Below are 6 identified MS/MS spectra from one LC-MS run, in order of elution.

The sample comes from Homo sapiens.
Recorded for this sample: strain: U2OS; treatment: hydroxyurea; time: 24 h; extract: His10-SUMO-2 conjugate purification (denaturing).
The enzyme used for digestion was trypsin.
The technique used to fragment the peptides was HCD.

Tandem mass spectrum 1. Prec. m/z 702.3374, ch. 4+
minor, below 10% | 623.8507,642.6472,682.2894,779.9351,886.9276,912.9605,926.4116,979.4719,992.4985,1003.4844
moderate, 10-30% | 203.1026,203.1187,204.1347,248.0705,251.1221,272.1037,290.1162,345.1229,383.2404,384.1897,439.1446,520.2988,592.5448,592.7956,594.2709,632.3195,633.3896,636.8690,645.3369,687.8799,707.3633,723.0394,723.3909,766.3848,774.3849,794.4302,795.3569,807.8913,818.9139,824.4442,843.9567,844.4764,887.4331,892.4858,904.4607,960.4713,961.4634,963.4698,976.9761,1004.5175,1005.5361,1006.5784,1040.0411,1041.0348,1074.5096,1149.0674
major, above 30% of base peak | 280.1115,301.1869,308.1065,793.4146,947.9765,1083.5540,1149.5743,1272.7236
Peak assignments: 383.2404 y3, 520.2988 y4, 633.3896 y5, 793.4146 y6, 892.4858 y7, 1272.7236 y11, 636.8690 y11^2, 824.4442 y14^2, 904.4607 y15^2, 947.9765 y16^2, 632.3195 y16^3, 1004.5175 y17^2, 1040.0411 y18^2, 1083.5540 y19^2, 1149.0674 y20^2, 766.3848 y20^3, 203.1026 b2, 345.1229 b3-H2O, 290.1162 internal MSA, 439.1446 internal C(+57.02)FM, 1149.5743 y20^2+i
Proposed peptide: TTC(+57.02)FMSAISC(+57.02)SC(+57.02)KPGLLVC(+57.02)LHHVK, probability 0.99

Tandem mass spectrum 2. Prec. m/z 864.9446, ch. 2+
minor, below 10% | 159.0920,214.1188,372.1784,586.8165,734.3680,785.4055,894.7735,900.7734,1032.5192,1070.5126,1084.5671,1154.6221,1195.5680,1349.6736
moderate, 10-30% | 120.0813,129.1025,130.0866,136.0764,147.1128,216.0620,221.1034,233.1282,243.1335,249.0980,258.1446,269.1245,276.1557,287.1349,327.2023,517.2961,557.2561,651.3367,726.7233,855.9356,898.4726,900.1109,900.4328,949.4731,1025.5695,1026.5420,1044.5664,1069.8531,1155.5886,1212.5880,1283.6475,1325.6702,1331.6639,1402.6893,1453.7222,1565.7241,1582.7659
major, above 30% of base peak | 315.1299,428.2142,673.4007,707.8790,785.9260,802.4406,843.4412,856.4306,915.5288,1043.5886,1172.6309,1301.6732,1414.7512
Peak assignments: 147.1128 y1, 276.1557 y2, 517.2961 y4, 673.4007 y5, 802.4406 y6, 915.5288 y7, 1043.5886 y8, 1172.6309 y9, 586.8165 y9^2, 1301.6732 y10, 651.3367 y10^2, 1414.7512 y11, 707.8790 y11^2, 785.9260 y13^2, 216.0620 b2, 315.1299 b3, 428.2142 b4, 557.2561 b5, 1212.5880 b10, 1325.6702 b11, 1453.7222 b12, 1582.7659 b13, 129.1025 y1-H2O, 130.0866 y1-NH3, 258.1446 y2-H2O, 785.4055 y6-NH3, 1025.5695 y8-H2O, 1154.6221 y9-H2O, 1155.5886 y9-NH3, 1283.6475 y10-H2O, 1195.5680 b10-NH3, 1565.7241 b13-NH3, 287.1349 a3, 855.9356 prec-H2O^2, 856.4306 prec-NH3^2, 243.1335 internal LE, 372.1784 internal LEE
Proposed peptide: (+43.01)-DGVLEEQIERLQEK, probability 0.99

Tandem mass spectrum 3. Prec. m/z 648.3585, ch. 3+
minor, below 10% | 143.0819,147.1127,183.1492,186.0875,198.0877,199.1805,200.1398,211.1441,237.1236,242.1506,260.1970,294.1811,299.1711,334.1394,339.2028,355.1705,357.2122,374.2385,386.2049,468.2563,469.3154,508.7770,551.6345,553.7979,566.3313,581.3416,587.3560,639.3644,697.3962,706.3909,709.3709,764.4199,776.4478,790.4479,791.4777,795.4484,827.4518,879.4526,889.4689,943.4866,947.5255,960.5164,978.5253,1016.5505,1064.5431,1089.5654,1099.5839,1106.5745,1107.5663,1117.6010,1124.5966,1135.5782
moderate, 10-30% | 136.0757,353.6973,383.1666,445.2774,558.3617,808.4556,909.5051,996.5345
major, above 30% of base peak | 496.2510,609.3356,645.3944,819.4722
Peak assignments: 147.1127 y1, 260.1970 y2, 374.2385 y3, 445.2774 y4, 558.3617 y5, 645.3944 y6, 808.4556 y7, 909.5051 y8, 996.5345 y9, 1124.5966 y10, 383.1666 b3, 496.2510 b4, 609.3356 b5, 706.3909 b6, 353.6973 b6^2, 819.4722 b7, 947.5255 b8, 357.2122 y3-NH3, 790.4479 y7-H2O, 978.5253 y9-H2O, 1106.5745 y10-H2O, 1107.5663 y10-NH3, 553.7979 y10-H2O^2, 1016.5505 b9-H2O, 508.7770 b9-H2O^2, 1117.6010 b10-H2O, 355.1705 a3, 468.2563 a4, 581.3416 a5, 791.4777 a7, 183.1492 internal LP-CO, 186.0875 internal AN, 211.1441 internal LP, 242.1506 internal IQ, 299.1711 internal LAN, 339.2028 internal PIQ, 386.2049 internal SLAN, 136.0757 immonium Y
Proposed peptide: (+43.01)-TTHLLPIQSTYSLANIK, probability 0.99

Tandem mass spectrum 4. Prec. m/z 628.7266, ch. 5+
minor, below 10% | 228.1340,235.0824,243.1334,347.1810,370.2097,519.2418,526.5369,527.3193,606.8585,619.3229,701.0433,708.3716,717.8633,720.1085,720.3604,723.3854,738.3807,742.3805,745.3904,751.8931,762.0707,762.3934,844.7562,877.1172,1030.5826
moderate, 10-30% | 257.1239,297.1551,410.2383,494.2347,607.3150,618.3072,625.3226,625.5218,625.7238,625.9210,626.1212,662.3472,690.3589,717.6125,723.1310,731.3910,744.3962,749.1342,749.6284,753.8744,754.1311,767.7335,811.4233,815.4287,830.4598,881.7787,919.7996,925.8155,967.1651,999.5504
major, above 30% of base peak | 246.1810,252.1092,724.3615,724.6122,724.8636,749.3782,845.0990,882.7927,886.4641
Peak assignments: 246.1810 y2, 410.2383 y10^3, 701.0433 y17^3, 767.7335 y19^3, 811.4233 y20^3, 845.0990 y21^3, 882.7927 y22^3, 925.8155 y23^3, 252.1092 b2, 494.2347 b4, 607.3150 b5, 708.3716 b6, 235.0824 b2-NH3, 347.1810 b3-H2O, 690.3589 b6-H2O, 625.3226 prec-NH3^5, 625.5218 prec-NH3^5+i, 625.7238 prec-NH3^5+2i, 625.9210 prec-NH3^5+3i
Proposed peptide: HNLELTMAEMRQSLEQERDRLIAEVK, probability 0.90

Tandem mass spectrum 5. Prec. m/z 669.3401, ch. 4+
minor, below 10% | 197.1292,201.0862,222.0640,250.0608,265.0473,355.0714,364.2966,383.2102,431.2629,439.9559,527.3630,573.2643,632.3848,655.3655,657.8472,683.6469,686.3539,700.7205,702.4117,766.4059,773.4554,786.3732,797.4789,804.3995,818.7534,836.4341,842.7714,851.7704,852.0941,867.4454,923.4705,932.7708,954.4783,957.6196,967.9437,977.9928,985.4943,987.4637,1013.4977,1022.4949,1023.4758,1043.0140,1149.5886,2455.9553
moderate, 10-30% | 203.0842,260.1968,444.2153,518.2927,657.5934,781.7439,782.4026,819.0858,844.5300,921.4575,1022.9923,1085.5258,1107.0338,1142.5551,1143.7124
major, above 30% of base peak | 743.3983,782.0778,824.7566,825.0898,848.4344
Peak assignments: 260.1968 y2, 431.2629 y4, 518.2927 y5, 702.4117 y7, 773.4554 y8, 743.3983 y19^3, 781.7439 y20^3, 824.7566 y21^3, 848.4344 y22^3, 203.0842 b2, 1022.4949 b17^2, 1013.4977 b17-H2O^2, 1142.5551 b20-NH3^2, 782.0778 y20^3+i, 825.0898 y21^3+i, 1022.9923 b17^2+i
Proposed peptide: MAEDELFNRYERAIYAALSGNLK, probability 0.90

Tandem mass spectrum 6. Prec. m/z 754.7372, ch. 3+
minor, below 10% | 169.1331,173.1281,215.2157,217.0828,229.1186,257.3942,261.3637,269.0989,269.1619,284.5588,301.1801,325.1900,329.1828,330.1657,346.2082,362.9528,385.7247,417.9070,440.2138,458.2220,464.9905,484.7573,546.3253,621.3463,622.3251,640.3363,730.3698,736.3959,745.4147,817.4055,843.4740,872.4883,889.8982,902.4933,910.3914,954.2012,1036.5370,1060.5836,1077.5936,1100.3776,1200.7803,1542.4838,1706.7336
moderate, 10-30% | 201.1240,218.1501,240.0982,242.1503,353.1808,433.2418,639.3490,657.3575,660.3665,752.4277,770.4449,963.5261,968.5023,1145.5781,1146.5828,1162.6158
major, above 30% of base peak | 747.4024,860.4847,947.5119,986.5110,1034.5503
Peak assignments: 218.1501 y2, 346.2082 y3, 433.2418 y4, 546.3253 y5, 660.3665 y6, 747.4024 y7, 860.4847 y8, 947.5119 y9, 1034.5503 y10, 1162.6158 y11, 657.3575 b6, 770.4449 b7, 986.5110 b9, 201.1240 y2-NH3, 329.1828 y3-NH3, 730.3698 y7-NH3, 1145.5781 y11-NH3, 240.0982 b2-NH3, 353.1808 b3-NH3, 440.2138 b4-NH3, 639.3490 b6-H2O, 640.3363 b6-NH3, 752.4277 b7-H2O, 968.5023 b9-H2O, 217.0828 internal TD, 229.1186 internal DL, 242.1503 internal QL, 330.1657 internal ITD, 458.2220 internal TDLQ, 1146.5828 y11-NH3+i
Proposed peptide: QQLSSLITDLQSSISNLSQAK at M+1, probability 0.90